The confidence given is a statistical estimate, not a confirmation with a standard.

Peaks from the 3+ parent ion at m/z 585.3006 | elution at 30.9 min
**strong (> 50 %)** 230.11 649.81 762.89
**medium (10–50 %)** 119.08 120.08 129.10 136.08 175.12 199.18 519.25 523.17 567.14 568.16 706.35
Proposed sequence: TQLLNFFSLDDERR - highly likely, 90%
Elemental formula: C77H120N22O25 | Theoretical neutral mass: 1752.8795 Da | Precursor error: +0.3 ppm | Share of listed intensity explained: 60% | Measured neutral mass: 1752.880 Da
Explained peaks: [(120.08, "F immonium"), (175.12, "y1"), (230.11, "b2"), (519.25, "y8++"), (649.81, "y10++"), (706.35, "y11++"), (762.89, "y12++")]

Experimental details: The sample: material: biological traces on historical clothing; extract: SDS-PAGE single band, trypsin digest. The peptides come from proteins digested with trypsin. Mass spectrometer used: Orbitrap Astral.